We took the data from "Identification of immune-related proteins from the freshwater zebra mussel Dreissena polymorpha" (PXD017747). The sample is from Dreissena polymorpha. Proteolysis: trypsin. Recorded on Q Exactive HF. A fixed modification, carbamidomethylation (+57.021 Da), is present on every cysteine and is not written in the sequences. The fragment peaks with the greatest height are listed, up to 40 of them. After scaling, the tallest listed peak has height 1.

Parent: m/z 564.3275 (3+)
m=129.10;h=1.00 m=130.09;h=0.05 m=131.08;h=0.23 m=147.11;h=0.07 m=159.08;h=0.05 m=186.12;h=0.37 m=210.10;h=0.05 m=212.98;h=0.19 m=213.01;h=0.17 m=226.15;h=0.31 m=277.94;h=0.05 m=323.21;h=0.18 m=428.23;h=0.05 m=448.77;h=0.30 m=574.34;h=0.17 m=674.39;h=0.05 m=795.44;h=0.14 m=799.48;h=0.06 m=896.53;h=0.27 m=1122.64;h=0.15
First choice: SAGKPKPEPPKPAMKK (good, 90%)
Mass error: +0.4 ppm; Share of listed intensity explained: 70%; Cleavages seen: 7 of 15; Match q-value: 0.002; Taxon: Dreissena polymorpha; Measured neutral mass: 1689.961 Da; Residues the ladder does not order: S1-A2, G3-K4, P5-K6, P7-E8, P10-K11, P12-K15
Ions assigned:
129.10,y1-H2O
130.09,y1-NH3
131.08,a2
147.11,y1
159.08,b2
323.21,internal PKP
448.77,y8 2+
574.34,y5
674.39,y12 2+
795.44,b8
799.48,y7
896.53,y8
1122.64,y10